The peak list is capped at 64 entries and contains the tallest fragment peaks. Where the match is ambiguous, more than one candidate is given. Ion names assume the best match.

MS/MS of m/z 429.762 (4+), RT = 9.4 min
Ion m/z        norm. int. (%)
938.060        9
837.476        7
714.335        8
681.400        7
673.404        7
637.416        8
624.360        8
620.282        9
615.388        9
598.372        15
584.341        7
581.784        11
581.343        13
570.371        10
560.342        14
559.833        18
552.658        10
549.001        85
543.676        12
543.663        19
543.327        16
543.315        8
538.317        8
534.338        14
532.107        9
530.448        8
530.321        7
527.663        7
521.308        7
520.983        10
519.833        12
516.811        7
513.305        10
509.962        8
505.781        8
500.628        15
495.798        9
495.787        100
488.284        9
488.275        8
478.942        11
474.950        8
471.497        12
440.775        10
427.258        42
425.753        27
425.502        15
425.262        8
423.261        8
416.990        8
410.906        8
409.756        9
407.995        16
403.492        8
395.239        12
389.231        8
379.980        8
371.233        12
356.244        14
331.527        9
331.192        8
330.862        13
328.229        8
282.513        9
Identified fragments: y4 534.338, y6++ 427.258, y7++ 495.787, y7+++ 330.862, y8++ 559.833, y9++ 624.360, y11++++ 379.980, y12+++ 549.001, b3 356.244, b5 598.372, y5-NH3 673.404, b5-NH3 581.343, b7-H2O++ 423.261, prec-H2O++++ 425.262, prec-NH3++++ 425.502, LEK internal 371.233, prec-NH3++++ M+1 425.753
Interpretation: AKRLEKHYRVLFR (very strong)
Modifications: none | Molecular formula: C79H130N26O17 | Explained intensity: 48% | Bonds covered: 8 of 12 | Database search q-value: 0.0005 | Protein match: Glycine dehydrogenase (decarboxylating), mitochondrial (Gldc, Q91W43) | Position in protein: 846-858 | Organism: Mus musculus | Measured neutral mass: 1715.019 Da

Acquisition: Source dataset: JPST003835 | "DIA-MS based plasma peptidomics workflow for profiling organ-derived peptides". The biological source of the sample is Mus musculus. Recorded for this sample: material: liver; extract: endogenous peptide extract. Prep note: protease digestion skipped. The data come from timsTOF HT.